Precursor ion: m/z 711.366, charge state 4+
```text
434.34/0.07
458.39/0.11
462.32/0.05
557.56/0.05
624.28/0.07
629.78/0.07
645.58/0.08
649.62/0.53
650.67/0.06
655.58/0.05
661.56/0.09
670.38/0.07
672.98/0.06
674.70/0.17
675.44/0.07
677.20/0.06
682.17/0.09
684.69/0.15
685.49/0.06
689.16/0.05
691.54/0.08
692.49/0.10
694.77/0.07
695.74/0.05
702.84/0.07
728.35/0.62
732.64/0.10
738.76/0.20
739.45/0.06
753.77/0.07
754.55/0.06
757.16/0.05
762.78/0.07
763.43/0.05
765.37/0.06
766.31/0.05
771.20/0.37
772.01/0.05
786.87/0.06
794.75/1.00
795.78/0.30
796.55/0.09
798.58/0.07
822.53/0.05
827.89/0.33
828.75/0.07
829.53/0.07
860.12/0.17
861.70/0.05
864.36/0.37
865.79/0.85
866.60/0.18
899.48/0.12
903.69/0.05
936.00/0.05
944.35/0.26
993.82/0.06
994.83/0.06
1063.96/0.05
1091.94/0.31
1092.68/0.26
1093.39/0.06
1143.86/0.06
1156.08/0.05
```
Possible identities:
  FTNVAKPVVC[Carbamidomethyl]HNLDRETSGC[Carbamidomethyl]VVLAR	99%
Explained intensity: 56%; Bond coverage: 15 of 24; Neutral mass: 2841.435 Da; Stretches of unproven order: P7-V8, H11-N12, R15-T17, S18-C20, V22-R25
Labelled peaks:
```text
434.34/0.07 ?
458.39/0.11 y4
462.32/0.05 b4
557.56/0.05 y5
624.28/0.07 ?
629.78/0.07 ?
645.58/0.08 ?
649.62/0.53 ?
650.67/0.06 ?
655.58/0.05 ?
661.56/0.09 b6
670.38/0.07 ?
672.98/0.06 ?
674.70/0.17 ?
675.44/0.07 ?
677.20/0.06 ?
682.17/0.09 y12 2+
684.69/0.15 b12 2+
685.49/0.06 ?
689.16/0.05 ?
691.54/0.08 ?
692.49/0.10 ?
694.77/0.07 ?
695.74/0.05 ?
702.84/0.07 ?
728.35/0.62 y19 3+
732.64/0.10 ?
738.76/0.20 y13 2+
739.45/0.06 ?
753.77/0.07 ?
754.55/0.06 ?
757.16/0.05 ?
762.78/0.07 ?
763.43/0.05 ?
765.37/0.06 ?
766.31/0.05 ?
771.20/0.37 y20 3+
772.01/0.05 ?
786.87/0.06 ?
794.75/1.00 y21 3+
795.78/0.30 ?
796.55/0.09 ?
798.58/0.07 b14 2+
822.53/0.05 ?
827.89/0.33 y22 3+
828.75/0.07 ?
829.53/0.07 ?
860.12/0.17 ?
861.70/0.05 y8
864.36/0.37 y15 2+
865.79/0.85 y23 3+
866.60/0.18 ?
899.48/0.12 y24 3+
903.69/0.05 ?
936.00/0.05 ?
944.35/0.26 y16 2+
993.82/0.06 y17 2+
994.83/0.06 ?
1063.96/0.05 ?
1091.94/0.31 y19 2+ or y10
1092.68/0.26 ?
1093.39/0.06 ?
1143.86/0.06 b20 2+
1156.08/0.05 ?
```

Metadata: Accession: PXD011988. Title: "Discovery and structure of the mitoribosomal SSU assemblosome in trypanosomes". Sample: Trypanosoma brucei brucei TREU927. Sample conditions: strain: TREU927; material: affinity-purified mitoribosomal small subunit assembly intermediate. Digestion: trypsin. Measured on LTQ Orbitrap Elite. Fragments were measured at unit resolution, so match them within 0.5 m/z.